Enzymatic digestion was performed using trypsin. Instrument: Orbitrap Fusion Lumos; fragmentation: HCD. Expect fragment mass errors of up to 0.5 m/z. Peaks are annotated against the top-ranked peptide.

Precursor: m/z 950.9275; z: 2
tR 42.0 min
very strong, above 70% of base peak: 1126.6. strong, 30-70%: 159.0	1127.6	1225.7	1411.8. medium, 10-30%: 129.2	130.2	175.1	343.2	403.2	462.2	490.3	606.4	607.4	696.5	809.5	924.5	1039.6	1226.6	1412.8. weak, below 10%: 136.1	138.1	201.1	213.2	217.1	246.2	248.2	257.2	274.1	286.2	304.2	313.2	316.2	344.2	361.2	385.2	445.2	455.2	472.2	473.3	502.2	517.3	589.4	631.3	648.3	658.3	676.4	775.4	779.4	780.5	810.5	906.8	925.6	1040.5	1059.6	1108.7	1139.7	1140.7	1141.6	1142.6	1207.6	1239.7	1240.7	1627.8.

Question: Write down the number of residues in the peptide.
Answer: 15 amino acid residues.

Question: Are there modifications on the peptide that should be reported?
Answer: No.

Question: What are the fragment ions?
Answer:
  1126.6 y9
  1225.7 y10
  1127.6 y9 iso1
  1411.8 y11
  1226.6 y10 iso1
  809.5 y6
  924.5 y7
  343.2 b3-H2O or y2-H2O
  490.3 b4
  1039.6 y8
  1412.8 y11 iso1
  696.5 y5
  462.2 y3 or a4
  175.1 y1
  472.2 b4-H2O
  361.2 b3 or y2
  274.1 b2
  445.2 y3-NH3
  810.5 y6 iso1
  1627.8 y13
  257.2 b2-NH3
  648.3 a5
  1040.5 y8 iso1
  658.3 b5-H2O
  775.4 b6
  676.4 b5
  1108.7 y9-H2O
  1207.6 y10-H2O
  925.6 y7 iso1
  246.2 a2

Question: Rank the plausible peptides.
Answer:
1. WSSEWVSDDISFTWR (almost certain)

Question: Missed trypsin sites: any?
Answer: The peptide contains none.

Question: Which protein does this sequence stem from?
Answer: Myelin protein P0 (Mpz, P27573), residues 53 to 67.

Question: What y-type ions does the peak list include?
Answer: y1, y5, y6, y7, y8, y9, y10, y11 and y13.